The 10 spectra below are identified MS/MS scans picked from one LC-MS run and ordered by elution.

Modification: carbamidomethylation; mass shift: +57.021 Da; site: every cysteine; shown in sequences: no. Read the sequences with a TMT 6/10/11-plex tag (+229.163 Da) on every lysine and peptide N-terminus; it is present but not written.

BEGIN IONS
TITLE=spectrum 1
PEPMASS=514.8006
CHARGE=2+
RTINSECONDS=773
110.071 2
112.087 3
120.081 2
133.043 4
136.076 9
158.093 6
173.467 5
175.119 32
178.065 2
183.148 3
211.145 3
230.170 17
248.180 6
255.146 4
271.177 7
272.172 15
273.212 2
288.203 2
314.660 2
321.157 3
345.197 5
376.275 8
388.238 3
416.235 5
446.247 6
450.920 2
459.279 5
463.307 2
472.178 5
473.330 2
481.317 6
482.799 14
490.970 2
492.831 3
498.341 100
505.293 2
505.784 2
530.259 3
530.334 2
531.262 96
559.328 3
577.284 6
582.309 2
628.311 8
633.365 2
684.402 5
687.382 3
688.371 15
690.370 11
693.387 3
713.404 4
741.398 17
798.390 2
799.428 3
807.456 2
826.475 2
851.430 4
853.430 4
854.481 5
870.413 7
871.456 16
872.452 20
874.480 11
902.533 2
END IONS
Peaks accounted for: 175.119 y1; 288.203 y2; 498.341 y4; 684.402 y6; 345.197 b1; 416.235 b2; 531.262 b3; 628.311 b4; 741.398 b5; 854.481 b6; 158.093 y1-NH3; 271.177 y2-NH3; 481.317 y4-NH3; 388.238 a2; 713.404 a5; 183.148 int(PI-CO); 211.145 int(PI); 112.087 Imm-R-NH3; 230.170 tag ion
Top candidate: DADPIIR
Reliability: 95%
Lower-ranked matches: -
Intensity explained: 59%
Backbone bonds with an ion: 6 of 6

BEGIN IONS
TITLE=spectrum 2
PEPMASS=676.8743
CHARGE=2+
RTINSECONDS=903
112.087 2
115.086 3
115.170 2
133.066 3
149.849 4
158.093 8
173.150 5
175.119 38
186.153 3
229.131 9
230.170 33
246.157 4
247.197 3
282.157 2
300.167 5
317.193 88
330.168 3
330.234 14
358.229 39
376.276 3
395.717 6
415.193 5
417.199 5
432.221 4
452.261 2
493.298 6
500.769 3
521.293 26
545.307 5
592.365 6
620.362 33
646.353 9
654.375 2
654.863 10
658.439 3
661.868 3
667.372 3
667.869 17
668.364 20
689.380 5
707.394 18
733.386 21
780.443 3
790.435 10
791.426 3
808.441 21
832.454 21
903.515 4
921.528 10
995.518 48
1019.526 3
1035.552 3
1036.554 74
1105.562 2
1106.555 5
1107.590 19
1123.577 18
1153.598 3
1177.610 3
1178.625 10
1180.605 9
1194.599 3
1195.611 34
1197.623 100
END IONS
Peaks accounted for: 175.119 y1; 246.157 y2; 317.193 y3; 432.221 y4; 545.307 y5; 646.353 y6; 733.386 y7; 832.454 y8; 995.518 y9; 358.229 b1; 521.293 b2; 620.362 b3; 707.394 b4; 808.441 b5; 921.528 b6; 1036.554 b7; 1107.590 b8; 1178.625 b9; 158.093 y1-NH3; 229.131 y2-NH3; 300.167 y3-NH3; 415.193 y4-NH3; 689.380 b4-H2O; 790.435 b5-H2O; 903.515 b6-H2O; 1019.526 b7-NH3; 330.234 a1; 493.298 a2; 592.365 a3; 780.443 a5; 667.869 precursor-H2O^2; 668.364 precursor-NH3^2; 330.168 int(TLD); 417.199 int(STLD); 112.087 Imm-R-NH3; 230.170 tag ion
Top candidate: QYVSTLDAAR
Reliability: 99%
Lower-ranked matches: -
Intensity explained: 73%
Backbone bonds with an ion: 9 of 9

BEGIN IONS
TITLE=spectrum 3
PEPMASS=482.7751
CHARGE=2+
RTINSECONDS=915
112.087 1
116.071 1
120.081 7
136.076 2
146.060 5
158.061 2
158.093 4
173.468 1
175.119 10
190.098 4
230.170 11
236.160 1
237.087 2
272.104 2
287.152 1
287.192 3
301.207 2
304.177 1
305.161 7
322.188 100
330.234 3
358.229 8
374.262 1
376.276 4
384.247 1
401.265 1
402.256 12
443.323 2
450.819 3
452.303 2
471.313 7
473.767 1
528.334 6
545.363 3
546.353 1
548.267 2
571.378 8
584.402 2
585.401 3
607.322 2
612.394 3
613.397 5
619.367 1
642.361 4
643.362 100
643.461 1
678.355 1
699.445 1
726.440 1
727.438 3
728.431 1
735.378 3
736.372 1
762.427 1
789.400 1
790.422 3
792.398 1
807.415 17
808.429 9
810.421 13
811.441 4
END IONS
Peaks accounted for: 175.119 y1; 322.188 y2; 607.322 y5; 678.355 y6; 287.192 b1; 358.229 b2; 471.313 b3; 528.334 b4; 643.362 b5; 158.093 y1-NH3; 304.177 y2-H2O; 305.161 y2-NH3; 330.234 a2; 443.323 a3; 473.767 precursor-H2O^2; 112.087 Imm-R-NH3; 120.081 Imm-F; 230.170 tag ion
Top candidate: GALGDFR
Reliability: 95%
Lower-ranked matches: -
Intensity explained: 66%
Backbone bonds with an ion: 6 of 6

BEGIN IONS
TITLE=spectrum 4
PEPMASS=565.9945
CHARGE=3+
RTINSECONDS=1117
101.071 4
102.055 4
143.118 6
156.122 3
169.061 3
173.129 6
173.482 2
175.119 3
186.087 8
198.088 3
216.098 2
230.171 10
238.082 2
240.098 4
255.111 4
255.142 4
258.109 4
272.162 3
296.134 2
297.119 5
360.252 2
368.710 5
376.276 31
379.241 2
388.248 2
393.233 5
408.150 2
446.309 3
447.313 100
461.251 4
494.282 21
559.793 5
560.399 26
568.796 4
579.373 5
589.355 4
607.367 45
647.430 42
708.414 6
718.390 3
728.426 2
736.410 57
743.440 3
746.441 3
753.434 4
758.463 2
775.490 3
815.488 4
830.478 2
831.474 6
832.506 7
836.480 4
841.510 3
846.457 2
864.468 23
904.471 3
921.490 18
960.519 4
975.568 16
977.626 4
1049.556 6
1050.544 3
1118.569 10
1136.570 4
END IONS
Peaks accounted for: 376.276 y1; 447.313 y2; 560.399 y3; 647.430 y4; 775.490 y5; 388.248 y5^2; 832.506 y6; 393.233 b1; 494.282 b2; 607.367 b3; 736.410 b4; 864.468 b5; 921.490 b6; 1049.556 b7; 758.463 y5-NH3; 379.241 y5-H2O^2; 815.488 y6-NH3; 589.355 b3-H2O; 846.457 b5-H2O; 904.471 b6-NH3; 1118.569 b8-H2O; 579.373 a3; 708.414 a4; 186.087 int(QG); 198.088 int(QS-H2O); 216.098 int(QS); 240.098 int(EQ-H2O); 258.109 int(EQ); 272.162 int(SIA); 101.071 Imm-Q; 102.055 Imm-E; 230.171 tag ion
Top candidate: YTIEQGQSIAK
Reliability: 99%
Lower-ranked matches: -
Intensity explained: 78%
Backbone bonds with an ion: 10 of 10

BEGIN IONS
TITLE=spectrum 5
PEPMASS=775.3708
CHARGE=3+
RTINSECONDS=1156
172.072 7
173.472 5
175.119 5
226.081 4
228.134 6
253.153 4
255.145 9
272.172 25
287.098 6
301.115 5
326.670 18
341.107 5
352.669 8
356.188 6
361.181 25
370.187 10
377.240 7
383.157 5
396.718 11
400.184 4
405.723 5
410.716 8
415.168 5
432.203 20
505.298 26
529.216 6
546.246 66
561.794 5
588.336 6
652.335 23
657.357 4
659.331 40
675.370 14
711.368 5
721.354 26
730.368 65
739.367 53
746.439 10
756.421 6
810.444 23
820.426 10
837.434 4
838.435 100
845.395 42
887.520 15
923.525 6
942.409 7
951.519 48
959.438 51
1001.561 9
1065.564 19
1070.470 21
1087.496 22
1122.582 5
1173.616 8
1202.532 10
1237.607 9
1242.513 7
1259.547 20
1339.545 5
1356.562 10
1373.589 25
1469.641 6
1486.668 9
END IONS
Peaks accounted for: 175.119 y1; 272.172 y2; 432.203 y3; 546.246 y4; 659.331 y5; 730.368 y6; 845.395 y7; 959.438 y8; 1087.496 y9; 1202.532 y10; 1259.547 y11; 1373.589 y12; 1486.668 y13; 377.240 b1; 505.298 b2; 652.335 b3; 739.367 b4; 838.435 b5; 951.519 b6; 1065.564 b7; 1122.582 b8; 1237.607 b9; 255.145 y2-NH3; 529.216 y4-NH3; 942.409 y8-NH3; 1070.470 y9-NH3; 1242.513 y11-NH3; 1356.562 y12-NH3; 1469.641 y13-NH3; 588.336 b3-CH4SO; 675.370 b4-CH4SO; 721.354 b4-H2O; 820.426 b5-H2O; 887.520 b6-CH4SO; 1001.561 b7-CH4SO; 1173.616 b9-CH4SO; 711.368 a4; 810.444 a5; 923.525 a6; 172.072 int(NG); 228.134 int(IN); 287.098 int(NGD); 301.115 int(GDQ); 400.184 int(INGD)
Top candidate: FQM(ox)SVINGDQNDAINCPR
Reliability: 99%
Lower-ranked matches: -
Intensity explained: 86%
Backbone bonds with an ion: 17 of 17

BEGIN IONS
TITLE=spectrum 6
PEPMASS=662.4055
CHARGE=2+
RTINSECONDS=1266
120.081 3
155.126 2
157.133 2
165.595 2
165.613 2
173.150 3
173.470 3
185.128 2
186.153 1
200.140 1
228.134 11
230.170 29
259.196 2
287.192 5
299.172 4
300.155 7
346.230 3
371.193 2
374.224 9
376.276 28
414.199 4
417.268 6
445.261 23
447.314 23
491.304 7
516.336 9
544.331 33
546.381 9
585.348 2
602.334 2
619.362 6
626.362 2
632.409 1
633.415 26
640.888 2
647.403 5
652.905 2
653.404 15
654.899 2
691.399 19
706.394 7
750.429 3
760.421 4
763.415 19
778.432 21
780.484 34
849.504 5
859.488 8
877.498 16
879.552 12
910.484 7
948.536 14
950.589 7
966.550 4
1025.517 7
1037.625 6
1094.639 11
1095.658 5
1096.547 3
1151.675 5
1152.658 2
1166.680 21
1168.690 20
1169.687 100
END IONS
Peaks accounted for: 376.276 y1; 447.314 y2; 546.381 y3; 633.415 y4; 780.484 y5; 879.552 y6; 950.589 y7; 1037.625 y8; 287.192 b1; 374.224 b2; 445.261 b3; 544.331 b4; 691.399 b5; 778.432 b6; 877.498 b7; 948.536 b8; 760.421 b6-H2O; 859.488 b7-H2O; 259.196 a1; 346.230 a2; 417.268 a3; 516.336 a4; 849.504 a7; 653.404 precursor-H2O^2; 120.081 Imm-F; 230.170 tag ion
Top candidate: GSAVFSVAK
Reliability: 99%
Lower-ranked matches: -
Intensity explained: 56%
Backbone bonds with an ion: 8 of 8

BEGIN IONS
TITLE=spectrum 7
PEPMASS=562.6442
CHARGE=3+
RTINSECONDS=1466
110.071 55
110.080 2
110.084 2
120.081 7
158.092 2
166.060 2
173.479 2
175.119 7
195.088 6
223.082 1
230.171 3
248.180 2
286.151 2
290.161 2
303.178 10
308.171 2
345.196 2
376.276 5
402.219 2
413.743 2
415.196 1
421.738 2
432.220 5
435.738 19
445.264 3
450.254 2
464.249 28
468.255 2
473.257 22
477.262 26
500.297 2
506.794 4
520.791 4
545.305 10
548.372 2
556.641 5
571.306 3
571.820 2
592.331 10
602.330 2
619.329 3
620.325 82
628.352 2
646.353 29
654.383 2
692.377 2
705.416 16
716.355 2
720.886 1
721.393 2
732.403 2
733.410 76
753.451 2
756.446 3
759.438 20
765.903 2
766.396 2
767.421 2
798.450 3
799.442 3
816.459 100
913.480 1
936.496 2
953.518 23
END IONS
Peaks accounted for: 175.119 y1; 303.178 y3; 432.220 y4; 545.305 y5; 646.353 y6; 759.438 y7; 816.459 y8; 953.518 y9; 477.262 y9^2; 345.196 b1; 402.219 b2; 473.257 b3; 620.325 b4; 733.410 b5; 435.738 b6^2; 464.249 b7^2; 520.791 b8^2; 692.377 b11^2; 720.886 b12^2; 158.092 y1-NH3; 286.151 y3-NH3; 415.196 y4-NH3; 798.450 y8-H2O; 936.496 y9-NH3; 468.255 y9-H2O^2; 445.264 a3; 592.331 a4; 705.416 a5; 556.641 precursor-H2O^3; 195.088 int(HG); 308.171 int(IHG); 110.071 Imm-H; 120.081 Imm-F; 230.171 tag ion; 721.393 b12^2 isotope
Top candidate: DGAFIHGLTLEGAR
Reliability: 99%
Lower-ranked matches: -
Intensity explained: 90%
Backbone bonds with an ion: 13 of 13

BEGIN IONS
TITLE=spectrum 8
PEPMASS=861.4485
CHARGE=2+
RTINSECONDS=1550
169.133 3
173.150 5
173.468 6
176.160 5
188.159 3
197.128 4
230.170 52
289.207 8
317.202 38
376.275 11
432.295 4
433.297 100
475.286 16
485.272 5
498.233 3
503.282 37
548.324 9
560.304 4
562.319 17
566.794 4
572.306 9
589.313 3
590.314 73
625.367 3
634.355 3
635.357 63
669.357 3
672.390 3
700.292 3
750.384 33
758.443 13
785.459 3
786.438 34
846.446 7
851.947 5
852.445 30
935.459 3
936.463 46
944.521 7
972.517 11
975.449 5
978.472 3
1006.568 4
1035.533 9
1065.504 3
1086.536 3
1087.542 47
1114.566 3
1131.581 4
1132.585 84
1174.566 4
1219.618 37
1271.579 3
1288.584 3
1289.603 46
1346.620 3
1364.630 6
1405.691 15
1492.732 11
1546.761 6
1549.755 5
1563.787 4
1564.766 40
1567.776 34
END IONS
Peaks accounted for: 376.275 y1; 433.297 y2; 548.324 y3; 635.357 y4; 750.384 y5; 936.463 y6; 1035.533 y7; 1132.585 y8; 566.794 y8^2; 1219.618 y9; 1405.691 y10; 317.202 b1; 503.282 b2; 590.314 b3; 786.438 b5; 972.517 b6; 1087.542 b7; 1174.566 b8; 1289.603 b9; 1346.620 b10; 1114.566 y8-H2O; 485.272 b2-H2O; 572.306 b3-H2O; 669.357 b4-H2O; 1271.579 b9-H2O; 289.207 a1; 475.286 a2; 562.319 a3; 758.443 a5; 944.521 a6; 852.445 precursor-H2O^2; 169.133 int(PV-CO); 197.128 int(PV); 498.233 int(PVWD); 700.292 int(PVWDSD); 230.170 tag ion
Top candidate: SWSPVWDSDGK
Reliability: 99%
Lower-ranked matches: -
Intensity explained: 82%
Backbone bonds with an ion: 10 of 10

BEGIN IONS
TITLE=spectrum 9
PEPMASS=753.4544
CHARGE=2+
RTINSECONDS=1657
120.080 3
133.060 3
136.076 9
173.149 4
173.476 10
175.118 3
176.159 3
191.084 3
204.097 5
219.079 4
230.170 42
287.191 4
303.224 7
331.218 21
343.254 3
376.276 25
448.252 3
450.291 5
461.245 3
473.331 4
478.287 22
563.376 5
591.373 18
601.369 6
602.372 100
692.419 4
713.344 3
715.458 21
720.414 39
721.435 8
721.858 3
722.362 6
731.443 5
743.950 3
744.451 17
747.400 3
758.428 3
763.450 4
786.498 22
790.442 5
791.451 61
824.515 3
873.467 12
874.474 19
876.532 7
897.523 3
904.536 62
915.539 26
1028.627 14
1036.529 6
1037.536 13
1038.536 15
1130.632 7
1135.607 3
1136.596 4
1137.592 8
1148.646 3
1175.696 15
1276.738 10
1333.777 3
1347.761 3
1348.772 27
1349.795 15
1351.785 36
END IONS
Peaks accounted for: 376.276 y1; 602.372 y3; 715.458 y4; 786.498 y5; 915.539 y6; 1028.627 y7; 1175.696 y8; 331.218 b1; 478.287 b2; 591.373 b3; 720.414 b4; 791.451 b5; 904.536 b6; 1130.632 b8; 897.523 y6-H2O; 303.224 a1; 450.291 a2; 563.376 a3; 692.419 a4; 744.451 precursor-H2O^2; 120.080 Imm-F; 230.170 tag ion
Top candidate: TFIEALPEK
Reliability: 99%
Lower-ranked matches: -
Intensity explained: 65%
Backbone bonds with an ion: 7 of 8

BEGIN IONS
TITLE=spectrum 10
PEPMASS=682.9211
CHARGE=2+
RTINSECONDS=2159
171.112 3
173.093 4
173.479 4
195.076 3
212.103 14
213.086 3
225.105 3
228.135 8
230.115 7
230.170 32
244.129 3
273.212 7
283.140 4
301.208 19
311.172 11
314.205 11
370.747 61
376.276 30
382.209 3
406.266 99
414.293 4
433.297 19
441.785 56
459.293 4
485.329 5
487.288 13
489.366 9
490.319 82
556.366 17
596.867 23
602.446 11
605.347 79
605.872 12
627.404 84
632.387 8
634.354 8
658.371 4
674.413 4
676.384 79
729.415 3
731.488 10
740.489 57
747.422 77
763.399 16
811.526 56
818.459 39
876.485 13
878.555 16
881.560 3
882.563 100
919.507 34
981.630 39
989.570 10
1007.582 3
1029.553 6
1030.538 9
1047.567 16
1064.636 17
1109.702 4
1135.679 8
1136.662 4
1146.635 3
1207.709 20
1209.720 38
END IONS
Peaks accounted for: 376.276 y1; 602.446 y3; 731.488 y4; 878.555 y5; 1064.636 y6; 301.208 b1; 487.288 b2; 634.354 b3; 763.399 b4; 876.485 b5; 989.570 b6; 273.212 a1; 459.293 a2; 674.413 precursor-NH3^2; 230.170 tag ion
Top candidate: AWFELLK
Reliability: 90%
Lower-ranked matches: -
Intensity explained: 14%
Backbone bonds with an ion: 6 of 6

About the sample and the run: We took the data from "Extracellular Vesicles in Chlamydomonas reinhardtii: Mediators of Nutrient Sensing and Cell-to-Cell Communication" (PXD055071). Organism of origin: Chlamydomonas reinhardtii. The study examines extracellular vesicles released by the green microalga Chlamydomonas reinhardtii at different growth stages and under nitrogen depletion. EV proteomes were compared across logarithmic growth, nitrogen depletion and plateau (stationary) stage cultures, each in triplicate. Recorded for this sample: material: extracellular vesicles from culture medium. Cleaved with trypsin. Mass spectrometer: Orbitrap Fusion. Fragmentation method: HCD.